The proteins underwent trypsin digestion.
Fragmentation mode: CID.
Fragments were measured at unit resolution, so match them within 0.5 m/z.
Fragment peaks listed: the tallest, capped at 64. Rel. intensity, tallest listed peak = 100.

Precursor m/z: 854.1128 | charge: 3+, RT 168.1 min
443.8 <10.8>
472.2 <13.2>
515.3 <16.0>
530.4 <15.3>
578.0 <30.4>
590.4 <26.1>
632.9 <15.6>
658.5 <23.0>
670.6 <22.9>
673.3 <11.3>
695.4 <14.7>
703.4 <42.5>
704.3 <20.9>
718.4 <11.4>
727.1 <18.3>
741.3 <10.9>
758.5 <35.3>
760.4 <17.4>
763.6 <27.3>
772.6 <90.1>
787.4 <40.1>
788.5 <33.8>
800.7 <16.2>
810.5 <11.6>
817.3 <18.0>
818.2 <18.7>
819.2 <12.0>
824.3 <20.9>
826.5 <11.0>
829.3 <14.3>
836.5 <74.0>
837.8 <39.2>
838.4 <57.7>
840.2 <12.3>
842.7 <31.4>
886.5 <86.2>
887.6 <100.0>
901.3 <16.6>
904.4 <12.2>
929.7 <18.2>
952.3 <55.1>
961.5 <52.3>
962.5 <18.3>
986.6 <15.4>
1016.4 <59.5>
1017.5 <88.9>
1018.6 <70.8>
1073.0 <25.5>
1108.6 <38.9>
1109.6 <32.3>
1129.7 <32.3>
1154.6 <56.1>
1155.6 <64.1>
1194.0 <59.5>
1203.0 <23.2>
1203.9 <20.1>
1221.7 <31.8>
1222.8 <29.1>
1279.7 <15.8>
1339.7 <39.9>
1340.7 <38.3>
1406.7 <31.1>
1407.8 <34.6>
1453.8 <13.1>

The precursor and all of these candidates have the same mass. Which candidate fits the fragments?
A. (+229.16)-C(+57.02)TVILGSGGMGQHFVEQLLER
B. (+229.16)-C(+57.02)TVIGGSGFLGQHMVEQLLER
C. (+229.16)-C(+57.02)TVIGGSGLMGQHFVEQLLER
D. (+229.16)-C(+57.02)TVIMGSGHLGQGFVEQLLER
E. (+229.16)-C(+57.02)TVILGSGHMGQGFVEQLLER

It's B: (+229.16)-C(+57.02)TVIGGSGFLGQHMVEQLLER.

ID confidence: 0.99
Fragment matches: 887.6 b15++, 772.6 b13++, 1017.5 y8, 886.5 y7, 1018.6 y8 13C, 1016.4 b17++, 1194.0 b20++, 838.4 b14++, 1154.6 y9, 952.3 b16++, 961.5 b8, 703.4 b4, 787.4 y6, 1339.7 y11, 1108.6 b9, 1340.7 y11 13C, 1109.6 b9 13C, 1221.7 b10, 1406.7 b12, 578.0 y9++, 1222.8 b10 13C, 763.6 b13-H2O++, 590.4 b3, 1073.0 b18++, 658.5 y5, 670.6 y11++, 704.3 b4 13C, 727.1 y12++, 962.5 b8 13C, 929.7 y17++, 817.3 b6, 760.4 b5, 901.3 y16++, 800.7 y13++, 632.9 y10-H2O++, 530.4 y4, 904.4 b7, 443.8 y7++